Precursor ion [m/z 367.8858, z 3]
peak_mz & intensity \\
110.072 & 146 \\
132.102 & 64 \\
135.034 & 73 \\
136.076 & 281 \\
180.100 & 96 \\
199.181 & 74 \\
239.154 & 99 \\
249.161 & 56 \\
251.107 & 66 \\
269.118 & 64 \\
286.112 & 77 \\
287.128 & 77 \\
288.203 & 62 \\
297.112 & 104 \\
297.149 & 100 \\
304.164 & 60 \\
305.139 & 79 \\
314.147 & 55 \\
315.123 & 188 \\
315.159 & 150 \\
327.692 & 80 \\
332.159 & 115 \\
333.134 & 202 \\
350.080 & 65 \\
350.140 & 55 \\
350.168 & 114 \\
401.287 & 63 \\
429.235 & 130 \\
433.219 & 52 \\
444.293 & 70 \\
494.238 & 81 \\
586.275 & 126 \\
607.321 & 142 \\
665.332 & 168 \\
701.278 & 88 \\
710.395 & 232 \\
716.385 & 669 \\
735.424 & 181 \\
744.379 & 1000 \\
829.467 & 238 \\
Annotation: 132.102 = y1 +I | 494.238 = b4 | 607.321 = b5 +L | 304.164 = b5 2+ | 744.379 = b6 +H | 429.235 = b7 2+ +L | 716.385 = a6 | 110.072 = imm H
Proposed sequence: LEHNLHLLI (near certain)
Molecular formula: C51H84N14O13
Monoisotopic mass: 1100.6342 Da
Error: +1.2 ppm
Intensity explained: 39%
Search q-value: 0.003
Protein match: Mediator of RNA polymerase II transcription subunit 17 (MED17, Q9NVC6)
Position in protein: 371-379
Taxon: Homo sapiens
Neutral mass: 1100.636 Da

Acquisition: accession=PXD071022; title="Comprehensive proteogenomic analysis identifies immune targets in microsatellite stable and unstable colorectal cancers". The biological material was derived from Homo sapiens. Experimental condition: material: primary tumor tissue (large intestine); clinical group: mucinous adenocarcinoma; extract: HLA class I peptides (W6/32 immunoprecipitation). There was no protease digestion in this experiment. These spectra were measured on Orbitrap Ascend.